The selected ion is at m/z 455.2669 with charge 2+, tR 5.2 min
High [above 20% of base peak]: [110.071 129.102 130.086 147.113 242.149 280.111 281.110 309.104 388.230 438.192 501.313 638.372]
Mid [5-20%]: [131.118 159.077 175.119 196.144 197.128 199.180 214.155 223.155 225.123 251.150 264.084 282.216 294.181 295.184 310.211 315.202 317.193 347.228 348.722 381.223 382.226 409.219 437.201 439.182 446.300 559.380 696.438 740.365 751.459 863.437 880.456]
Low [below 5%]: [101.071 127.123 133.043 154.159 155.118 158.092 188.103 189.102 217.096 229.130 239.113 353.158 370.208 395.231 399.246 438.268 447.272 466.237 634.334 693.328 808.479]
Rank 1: TGLHLAAAR
Conf.: 99%
Next best: -
Mods: none; Calculated mass: 908.5192 Da; Precursor error: +0.1 ppm; Matched intensity: 33%; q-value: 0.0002; Measured neutral mass: 908.519 Da
Explained peaks:
175.119 → y1 +R
317.193 → y3 +AA
388.230 → y4 +A
501.313 → y5 +L
638.372 → y6 +H
751.459 → y7 +L
808.479 → y8 +G
159.077 → b2 +TG
409.219 → b4 +LH
158.092 → y1-NH3
229.130 → y2-NH3
381.223 → a4
110.071 → H immonium

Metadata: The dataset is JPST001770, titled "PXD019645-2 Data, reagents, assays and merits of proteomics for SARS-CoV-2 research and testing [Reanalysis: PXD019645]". Proteins were digested with trypsin. The spectra were recorded on Orbitrap Fusion Lumos.